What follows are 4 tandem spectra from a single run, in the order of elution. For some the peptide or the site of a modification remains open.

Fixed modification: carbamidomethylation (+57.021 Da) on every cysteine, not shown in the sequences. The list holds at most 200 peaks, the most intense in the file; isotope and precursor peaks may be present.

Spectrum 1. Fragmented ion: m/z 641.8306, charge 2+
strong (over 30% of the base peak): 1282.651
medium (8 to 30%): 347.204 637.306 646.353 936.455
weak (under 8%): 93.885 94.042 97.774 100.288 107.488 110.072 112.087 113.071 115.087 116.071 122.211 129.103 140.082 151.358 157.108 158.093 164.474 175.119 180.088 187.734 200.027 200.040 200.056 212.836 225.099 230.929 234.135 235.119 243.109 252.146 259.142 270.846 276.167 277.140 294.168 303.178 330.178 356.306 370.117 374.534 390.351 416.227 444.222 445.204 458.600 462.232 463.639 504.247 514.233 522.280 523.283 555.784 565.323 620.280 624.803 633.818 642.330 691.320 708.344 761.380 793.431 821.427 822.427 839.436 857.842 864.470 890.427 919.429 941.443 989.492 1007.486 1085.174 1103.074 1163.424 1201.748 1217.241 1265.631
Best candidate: unidentified

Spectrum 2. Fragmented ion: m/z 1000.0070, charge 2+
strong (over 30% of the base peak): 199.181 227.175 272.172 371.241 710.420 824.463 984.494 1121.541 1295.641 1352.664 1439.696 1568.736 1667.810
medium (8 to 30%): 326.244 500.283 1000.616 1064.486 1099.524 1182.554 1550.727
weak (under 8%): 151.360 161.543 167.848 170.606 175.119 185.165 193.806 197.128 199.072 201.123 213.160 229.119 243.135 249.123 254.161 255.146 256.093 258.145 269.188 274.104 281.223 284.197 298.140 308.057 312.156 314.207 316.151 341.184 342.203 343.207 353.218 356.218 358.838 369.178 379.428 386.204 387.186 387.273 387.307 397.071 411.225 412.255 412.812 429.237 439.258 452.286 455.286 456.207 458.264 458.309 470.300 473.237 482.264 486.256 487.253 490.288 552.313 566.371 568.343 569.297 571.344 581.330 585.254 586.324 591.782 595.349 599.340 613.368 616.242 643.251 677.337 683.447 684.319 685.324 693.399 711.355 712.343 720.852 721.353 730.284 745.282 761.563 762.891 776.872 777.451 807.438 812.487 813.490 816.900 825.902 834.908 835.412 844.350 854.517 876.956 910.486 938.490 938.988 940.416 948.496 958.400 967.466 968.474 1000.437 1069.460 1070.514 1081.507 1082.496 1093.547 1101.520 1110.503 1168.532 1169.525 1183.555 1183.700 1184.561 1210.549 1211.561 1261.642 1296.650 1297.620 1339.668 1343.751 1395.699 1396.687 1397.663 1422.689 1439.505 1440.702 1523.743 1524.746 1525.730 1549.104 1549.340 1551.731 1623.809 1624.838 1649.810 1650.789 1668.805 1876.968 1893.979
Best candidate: no peptide assigned

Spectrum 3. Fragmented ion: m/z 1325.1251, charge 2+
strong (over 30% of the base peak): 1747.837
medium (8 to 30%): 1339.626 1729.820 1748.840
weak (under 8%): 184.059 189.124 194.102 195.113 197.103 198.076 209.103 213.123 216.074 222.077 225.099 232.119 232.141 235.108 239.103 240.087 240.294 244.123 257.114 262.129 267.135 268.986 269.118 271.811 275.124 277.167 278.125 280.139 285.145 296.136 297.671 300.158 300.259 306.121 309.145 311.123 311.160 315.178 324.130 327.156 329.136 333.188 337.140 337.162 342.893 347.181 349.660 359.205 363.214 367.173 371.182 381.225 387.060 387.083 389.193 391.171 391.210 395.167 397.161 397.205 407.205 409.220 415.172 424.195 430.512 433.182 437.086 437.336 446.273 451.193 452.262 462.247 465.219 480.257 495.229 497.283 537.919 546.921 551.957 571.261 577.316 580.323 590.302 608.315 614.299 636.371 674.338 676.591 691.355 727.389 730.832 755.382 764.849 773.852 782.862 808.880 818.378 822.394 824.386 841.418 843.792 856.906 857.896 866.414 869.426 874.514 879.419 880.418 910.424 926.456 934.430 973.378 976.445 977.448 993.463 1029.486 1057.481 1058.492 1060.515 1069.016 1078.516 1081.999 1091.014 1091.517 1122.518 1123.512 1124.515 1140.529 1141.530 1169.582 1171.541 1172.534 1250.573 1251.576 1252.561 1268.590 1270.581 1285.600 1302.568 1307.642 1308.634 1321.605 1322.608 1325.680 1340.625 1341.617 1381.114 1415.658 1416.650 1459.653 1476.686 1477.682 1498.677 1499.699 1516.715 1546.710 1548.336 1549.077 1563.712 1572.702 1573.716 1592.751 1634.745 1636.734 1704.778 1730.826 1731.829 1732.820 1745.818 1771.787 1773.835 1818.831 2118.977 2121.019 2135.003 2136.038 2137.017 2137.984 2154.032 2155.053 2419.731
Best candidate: no reliable match

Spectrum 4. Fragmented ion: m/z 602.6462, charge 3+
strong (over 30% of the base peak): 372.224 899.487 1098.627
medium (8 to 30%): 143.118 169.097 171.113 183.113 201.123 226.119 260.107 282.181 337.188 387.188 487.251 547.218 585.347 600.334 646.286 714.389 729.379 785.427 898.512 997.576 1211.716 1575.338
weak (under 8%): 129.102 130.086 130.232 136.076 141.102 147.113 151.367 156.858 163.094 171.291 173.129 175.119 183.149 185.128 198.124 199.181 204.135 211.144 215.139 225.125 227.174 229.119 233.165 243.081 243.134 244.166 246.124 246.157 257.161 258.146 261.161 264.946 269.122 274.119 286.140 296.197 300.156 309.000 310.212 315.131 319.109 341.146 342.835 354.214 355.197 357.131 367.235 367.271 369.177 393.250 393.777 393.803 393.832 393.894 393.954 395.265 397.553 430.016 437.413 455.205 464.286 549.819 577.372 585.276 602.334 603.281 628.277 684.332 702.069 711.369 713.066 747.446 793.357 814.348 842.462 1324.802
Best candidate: no confident match
A peptide near this m/z would explain some peaks: VCTGLDFLGLEIDPQK [z=3] - y1+ 147.113, b2+ 260.107, y3+ 372.224, y4+ 487.251, y5+ 600.334, b6+ 646.286, y6+ 729.379, b7+ 793.357, y7+ 842.462, y8+ 899.487

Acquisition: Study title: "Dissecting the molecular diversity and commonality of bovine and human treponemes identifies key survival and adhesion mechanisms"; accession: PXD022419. The sample: organism: Treponema phagedenis; material: cell pellet. Enzymatic digestion was performed using trypsin. The data come from Q Exactive.